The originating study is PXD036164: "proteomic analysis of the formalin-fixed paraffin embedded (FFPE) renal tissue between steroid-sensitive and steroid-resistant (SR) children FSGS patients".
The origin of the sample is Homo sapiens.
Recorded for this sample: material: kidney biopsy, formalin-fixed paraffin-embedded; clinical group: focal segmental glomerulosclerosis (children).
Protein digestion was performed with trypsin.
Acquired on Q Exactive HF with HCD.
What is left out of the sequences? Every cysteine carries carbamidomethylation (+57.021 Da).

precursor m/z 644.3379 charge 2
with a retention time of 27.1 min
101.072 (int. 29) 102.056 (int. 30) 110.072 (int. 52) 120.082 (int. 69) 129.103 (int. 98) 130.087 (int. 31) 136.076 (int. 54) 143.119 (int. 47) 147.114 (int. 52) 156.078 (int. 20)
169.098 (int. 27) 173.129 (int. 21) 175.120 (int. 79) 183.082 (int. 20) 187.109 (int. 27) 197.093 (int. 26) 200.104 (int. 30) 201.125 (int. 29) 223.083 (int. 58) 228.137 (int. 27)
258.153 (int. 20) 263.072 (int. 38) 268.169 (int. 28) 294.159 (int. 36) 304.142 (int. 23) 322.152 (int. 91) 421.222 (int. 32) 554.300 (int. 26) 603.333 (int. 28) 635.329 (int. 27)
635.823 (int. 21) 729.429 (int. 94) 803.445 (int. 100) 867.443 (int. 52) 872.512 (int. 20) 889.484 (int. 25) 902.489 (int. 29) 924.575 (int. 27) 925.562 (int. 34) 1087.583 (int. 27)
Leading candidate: (+27.99)-HGVVP(+15.99)LATYMR
Confidence: high
Competing matches: none
Modifications: formylation on the N-terminus and oxidation on P5 | Theoretical neutral mass: 1286.6441 Da | Precursor mass error: +13.3 ppm | Bonds covered: 4 of 10 | Protein match: Large ribosomal subunit protein eL21 (RPL21, P46778) | Precursor neutral mass: 1286.661 Da
Ions assigned:
- b3, 322.15
- y1, 175.12
- b2, 223.08
- imm. Y, 136.08
- imm. H, 110.07
- y7, 867.44
- a3, 294.16
- b4, 421.22
- precursor-H2O 2+, 635.33
- b3-H2O, 304.14
- precursor-NH3 2+, 635.82